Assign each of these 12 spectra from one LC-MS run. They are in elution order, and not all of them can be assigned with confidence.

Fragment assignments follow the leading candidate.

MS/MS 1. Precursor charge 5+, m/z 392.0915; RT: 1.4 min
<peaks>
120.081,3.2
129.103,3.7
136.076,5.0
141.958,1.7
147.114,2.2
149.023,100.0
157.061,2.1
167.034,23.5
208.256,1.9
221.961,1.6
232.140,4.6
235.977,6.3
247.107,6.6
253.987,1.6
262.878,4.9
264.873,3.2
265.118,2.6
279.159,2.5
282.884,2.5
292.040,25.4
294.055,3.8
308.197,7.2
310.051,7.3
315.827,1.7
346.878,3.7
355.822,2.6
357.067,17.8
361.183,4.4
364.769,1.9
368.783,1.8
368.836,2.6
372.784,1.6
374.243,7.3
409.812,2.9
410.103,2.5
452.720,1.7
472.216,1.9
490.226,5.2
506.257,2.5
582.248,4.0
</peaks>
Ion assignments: no ion series assigned
Proposed peptide: not identified

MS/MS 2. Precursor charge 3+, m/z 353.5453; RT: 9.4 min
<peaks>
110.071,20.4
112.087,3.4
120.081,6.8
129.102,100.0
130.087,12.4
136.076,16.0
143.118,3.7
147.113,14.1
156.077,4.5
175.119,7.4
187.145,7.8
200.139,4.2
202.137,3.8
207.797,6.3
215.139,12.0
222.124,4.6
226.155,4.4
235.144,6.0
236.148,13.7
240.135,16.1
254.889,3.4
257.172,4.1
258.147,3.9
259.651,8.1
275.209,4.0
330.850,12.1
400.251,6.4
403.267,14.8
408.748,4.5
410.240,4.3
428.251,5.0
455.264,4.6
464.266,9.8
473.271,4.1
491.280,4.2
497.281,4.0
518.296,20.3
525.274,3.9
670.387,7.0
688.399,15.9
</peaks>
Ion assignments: Imm-R-NH3 (112.087), y1+ (175.119), b2-H2O+ (240.135), b2+ (258.147), y4++ (259.651), b4-H2O+ (410.240), b4+ (428.251), y4+ (518.296), y6-H2O+ (670.387), y6+ (688.399)
Proposed peptide: KEIGILTER
Match confidence: 85%
Chemical formula: C46H83N13O15
Stretches of unproven order: K1-E2, L6-E8

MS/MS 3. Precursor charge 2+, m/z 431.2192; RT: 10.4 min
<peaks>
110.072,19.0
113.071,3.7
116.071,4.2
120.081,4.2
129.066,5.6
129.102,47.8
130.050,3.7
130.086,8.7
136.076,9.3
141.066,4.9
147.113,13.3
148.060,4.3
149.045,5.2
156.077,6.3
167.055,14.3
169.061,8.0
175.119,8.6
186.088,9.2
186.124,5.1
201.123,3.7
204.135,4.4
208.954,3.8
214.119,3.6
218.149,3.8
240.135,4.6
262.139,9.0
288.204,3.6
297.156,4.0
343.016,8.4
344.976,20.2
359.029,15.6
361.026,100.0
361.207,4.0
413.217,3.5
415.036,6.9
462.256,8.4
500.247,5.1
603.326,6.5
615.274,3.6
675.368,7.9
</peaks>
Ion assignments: y1-H2O+ (129.102), y1-NH3+ (130.086), y1+ (147.113), y2-NH3+ (201.123), y2+ (218.149)
Proposed peptide: ESDAQLAK
Match confidence: 50%

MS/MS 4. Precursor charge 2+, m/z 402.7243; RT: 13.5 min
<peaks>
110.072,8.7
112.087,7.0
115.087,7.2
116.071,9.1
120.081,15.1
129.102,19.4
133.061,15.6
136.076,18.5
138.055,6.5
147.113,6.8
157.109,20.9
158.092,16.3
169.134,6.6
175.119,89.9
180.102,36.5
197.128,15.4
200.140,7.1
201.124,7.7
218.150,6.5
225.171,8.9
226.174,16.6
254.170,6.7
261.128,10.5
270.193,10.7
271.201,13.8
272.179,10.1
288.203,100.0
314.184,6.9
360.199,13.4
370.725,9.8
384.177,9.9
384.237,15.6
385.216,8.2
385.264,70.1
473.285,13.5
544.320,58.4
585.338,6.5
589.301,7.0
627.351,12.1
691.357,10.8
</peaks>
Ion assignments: Imm-R-NH3 (112.087), y1-H2O+ (157.109), y1-NH3+ (158.092), y1+ (175.119), b2-CH4SO+ (197.128), b2+ (261.128), y3+ (360.199), precursor-CH4SO++ (370.725), y4+ (473.285), y5+ (544.320), y6+ (691.357)
Proposed peptide: LM[Oxidation]AIGQR
Match confidence: 85%
Chemical formula: C33H61N11O10S
Stretches of unproven order: G5-Q6

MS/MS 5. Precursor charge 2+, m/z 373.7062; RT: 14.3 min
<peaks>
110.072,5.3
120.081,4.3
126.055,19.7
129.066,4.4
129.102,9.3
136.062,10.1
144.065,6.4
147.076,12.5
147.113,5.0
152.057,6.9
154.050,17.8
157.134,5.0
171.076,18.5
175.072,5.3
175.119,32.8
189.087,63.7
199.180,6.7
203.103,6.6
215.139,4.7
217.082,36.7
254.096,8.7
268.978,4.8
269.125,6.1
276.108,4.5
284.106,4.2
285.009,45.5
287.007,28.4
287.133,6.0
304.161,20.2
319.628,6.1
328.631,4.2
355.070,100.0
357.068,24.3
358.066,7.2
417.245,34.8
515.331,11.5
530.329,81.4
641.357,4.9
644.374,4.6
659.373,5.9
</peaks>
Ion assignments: y1-H2O+ (129.102), y1+ (147.113), a2+ (189.087), b2+ (217.082), y4+ (417.245), y5+ (530.329), y6-H2O+ (641.357), y6+ (659.373)
Proposed peptide: SEIGNVK
Match confidence: 75%

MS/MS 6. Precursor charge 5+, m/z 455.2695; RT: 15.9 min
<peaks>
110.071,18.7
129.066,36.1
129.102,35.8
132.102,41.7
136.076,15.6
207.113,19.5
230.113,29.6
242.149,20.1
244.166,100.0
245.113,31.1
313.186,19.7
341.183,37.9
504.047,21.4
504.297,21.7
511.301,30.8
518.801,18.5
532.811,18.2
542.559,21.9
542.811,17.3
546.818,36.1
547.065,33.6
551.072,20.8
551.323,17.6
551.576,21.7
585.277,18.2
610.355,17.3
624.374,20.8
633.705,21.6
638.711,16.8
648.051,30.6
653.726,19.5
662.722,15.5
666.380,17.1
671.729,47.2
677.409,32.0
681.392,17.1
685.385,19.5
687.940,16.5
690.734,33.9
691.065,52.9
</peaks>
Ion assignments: no ion series assigned
Proposed peptide: unassigned

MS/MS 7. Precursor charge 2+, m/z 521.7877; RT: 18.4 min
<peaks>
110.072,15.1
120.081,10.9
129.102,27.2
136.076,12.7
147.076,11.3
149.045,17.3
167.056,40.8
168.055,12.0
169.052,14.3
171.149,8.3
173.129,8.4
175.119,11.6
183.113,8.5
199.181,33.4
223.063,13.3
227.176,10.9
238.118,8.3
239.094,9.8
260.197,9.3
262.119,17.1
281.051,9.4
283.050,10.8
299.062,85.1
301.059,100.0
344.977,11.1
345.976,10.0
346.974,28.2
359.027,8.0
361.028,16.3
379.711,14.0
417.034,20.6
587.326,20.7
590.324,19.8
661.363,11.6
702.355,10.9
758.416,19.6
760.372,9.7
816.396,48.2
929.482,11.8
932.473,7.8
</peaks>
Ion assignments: y1+ (175.119), a2+ (199.181), b2+ (227.176), y5+ (587.326), y6+ (702.355), y7+ (816.396), y8+ (929.482)
Proposed peptide: ILNDANNIR
Match confidence: 95%
Chemical formula: C43H75N15O15
Stretches of unproven order: A5-I8

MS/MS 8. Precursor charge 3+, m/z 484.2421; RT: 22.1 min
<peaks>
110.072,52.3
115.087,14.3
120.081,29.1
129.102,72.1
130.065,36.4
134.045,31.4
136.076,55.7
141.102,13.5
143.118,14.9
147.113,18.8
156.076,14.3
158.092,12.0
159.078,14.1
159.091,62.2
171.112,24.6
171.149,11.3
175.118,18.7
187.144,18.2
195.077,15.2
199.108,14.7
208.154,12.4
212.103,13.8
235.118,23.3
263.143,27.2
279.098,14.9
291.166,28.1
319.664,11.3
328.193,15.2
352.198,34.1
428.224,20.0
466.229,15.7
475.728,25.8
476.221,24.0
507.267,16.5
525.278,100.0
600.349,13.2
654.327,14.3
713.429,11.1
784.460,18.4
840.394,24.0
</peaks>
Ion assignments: Imm-H (110.072), y1-H2O+ (129.102), GL-CO internal (143.118), y1+ (147.113), TG internal (159.078), Imm-W (159.091), GL internal (171.112), b2-NH3+ (195.077), PT internal (199.108), b2+ (212.103), PH internal (235.118), y5++ (263.143), y3+ (291.166), y4+ (428.224), b5-NH3+ (466.229), y8-H2O++ (475.728), y8-NH3++ (476.221), y5-H2O+ (507.267), y5+ (525.278), y7+ (840.394)
Proposed peptide: NPTGLQWEPHSGK
Match confidence: 98%
Chemical formula: C64H95N19O20
Stretches of unproven order: N1-P2, T3-Q6, W7-E8, S11-G12

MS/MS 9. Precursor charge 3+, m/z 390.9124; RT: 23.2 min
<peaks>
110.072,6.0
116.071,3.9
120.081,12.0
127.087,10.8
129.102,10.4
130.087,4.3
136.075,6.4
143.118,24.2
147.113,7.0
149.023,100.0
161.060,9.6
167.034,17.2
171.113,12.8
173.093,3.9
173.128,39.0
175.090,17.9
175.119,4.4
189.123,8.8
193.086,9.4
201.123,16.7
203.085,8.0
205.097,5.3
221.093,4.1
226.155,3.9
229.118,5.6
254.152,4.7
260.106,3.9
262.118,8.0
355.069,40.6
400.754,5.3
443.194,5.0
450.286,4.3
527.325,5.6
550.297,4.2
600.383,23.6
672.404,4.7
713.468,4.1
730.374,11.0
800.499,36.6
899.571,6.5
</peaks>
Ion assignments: y1+ (175.119), y7++ (400.754), b8++ (450.286), y5+ (600.383), y6+ (713.468), y7+ (800.499), b8+ (899.571)
Proposed peptide: KEISLVKTPR
Match confidence: 75%

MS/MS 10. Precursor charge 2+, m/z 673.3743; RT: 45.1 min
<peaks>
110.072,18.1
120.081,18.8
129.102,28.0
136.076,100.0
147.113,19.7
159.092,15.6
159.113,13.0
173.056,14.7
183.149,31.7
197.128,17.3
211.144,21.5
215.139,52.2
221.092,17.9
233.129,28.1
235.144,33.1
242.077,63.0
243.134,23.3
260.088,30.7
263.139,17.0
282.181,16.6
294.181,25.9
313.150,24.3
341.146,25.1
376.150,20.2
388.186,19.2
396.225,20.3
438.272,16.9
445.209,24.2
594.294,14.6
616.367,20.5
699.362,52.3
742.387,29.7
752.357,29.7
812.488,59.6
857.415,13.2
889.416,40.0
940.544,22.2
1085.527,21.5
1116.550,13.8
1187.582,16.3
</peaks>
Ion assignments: y1-H2O+ (129.102), Imm-Y (136.076), y1+ (147.113), a2+ (215.139), b2+ (243.134), b3-H2O+ (388.186), PVGLA internal (438.272), b4-H2O+ (445.209), y6+ (616.367), y8+ (812.488), y10+ (940.544)
Proposed peptide: ELYGAPVGLAIDK
Match confidence: 90%
Chemical formula: C62H100N14O19
Stretches of unproven order: E1-L2, G4-A5, P6-V7, G8-D12

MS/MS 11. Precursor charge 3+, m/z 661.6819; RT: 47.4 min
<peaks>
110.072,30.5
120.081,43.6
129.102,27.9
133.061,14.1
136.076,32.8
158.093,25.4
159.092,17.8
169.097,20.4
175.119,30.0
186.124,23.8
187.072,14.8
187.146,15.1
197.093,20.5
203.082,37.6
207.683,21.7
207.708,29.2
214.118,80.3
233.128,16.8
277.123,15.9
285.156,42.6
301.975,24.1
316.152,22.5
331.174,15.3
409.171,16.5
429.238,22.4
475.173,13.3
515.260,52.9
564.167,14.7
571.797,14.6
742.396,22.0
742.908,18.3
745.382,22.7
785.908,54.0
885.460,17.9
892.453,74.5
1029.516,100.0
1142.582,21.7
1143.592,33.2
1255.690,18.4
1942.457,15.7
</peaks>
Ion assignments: Imm-H (110.072), Imm-F (120.081), y1-NH3+ (158.093), y1+ (175.119), a2+ (186.124), b2-NH3+ (197.093), b2+ (214.118), b3+ (285.156), SVE internal (316.152), y8++ (515.260), y9++ (571.797), y12++ (742.396), y6+ (745.382), y13++ (785.908), y15++ (885.460), y7+ (892.453), y8+ (1029.516), y9+ (1142.582), y10+ (1255.690)
Proposed peptide: VNAQSVELIHFEQAIER
Match confidence: 99%
Chemical formula: C87H139N25O28
Protein: AAA+ ATPase domain-containing protein (BJF96_g7165, A0AA44WF96)
Residues: 646-662
Stretches of unproven order: V1-N2, V6-E7, E12-E16

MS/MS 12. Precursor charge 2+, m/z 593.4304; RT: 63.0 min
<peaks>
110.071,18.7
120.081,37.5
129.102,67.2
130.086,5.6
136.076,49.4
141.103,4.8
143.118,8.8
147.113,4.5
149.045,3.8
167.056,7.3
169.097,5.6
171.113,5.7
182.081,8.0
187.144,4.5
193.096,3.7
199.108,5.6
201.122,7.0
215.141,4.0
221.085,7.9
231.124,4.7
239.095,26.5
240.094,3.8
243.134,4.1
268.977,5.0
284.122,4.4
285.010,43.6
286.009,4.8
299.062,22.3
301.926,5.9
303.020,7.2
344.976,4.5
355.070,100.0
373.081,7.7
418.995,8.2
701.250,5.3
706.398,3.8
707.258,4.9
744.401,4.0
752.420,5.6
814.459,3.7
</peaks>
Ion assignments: no ion series assigned
Proposed peptide: unidentified

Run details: The protease here was trypsin. MS2 spectra: HCD, acquired on Q Exactive.